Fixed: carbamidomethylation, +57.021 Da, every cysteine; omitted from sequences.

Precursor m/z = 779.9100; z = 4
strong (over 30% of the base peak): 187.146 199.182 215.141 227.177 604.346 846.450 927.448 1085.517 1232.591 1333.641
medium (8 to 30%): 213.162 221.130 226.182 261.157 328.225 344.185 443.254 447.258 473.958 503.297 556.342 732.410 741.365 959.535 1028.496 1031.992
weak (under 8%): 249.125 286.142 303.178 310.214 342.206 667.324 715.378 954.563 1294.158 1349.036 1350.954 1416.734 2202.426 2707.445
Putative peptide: TLEVLVADLVSAQKDTTEN[Deamidated]ELNQTSLQR 0.55 / TLEVLVADLVSAQ[Deamidated]KDTTENELNQTSLQR 0.35 / another sequence or form 0.10
Protein's organism: Homo sapiens; Neutral mass: 3115.611 Da
Assigned peaks (top candidate): 187.146 a2; 215.141 b2; 286.142 int(VAD); 303.178 y2; 342.206 int(LEV); 344.185 b3; 443.254 b4; 503.297 y4; 556.342 b5; 604.346 y5; 715.378 y6-NH3; 732.410 y6; 846.450 y7; 954.563 b9; 959.535 y8

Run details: This sample is of Homo sapiens origin. Enzymatic digestion was performed using trypsin. MS2 fragmentation method: HCD.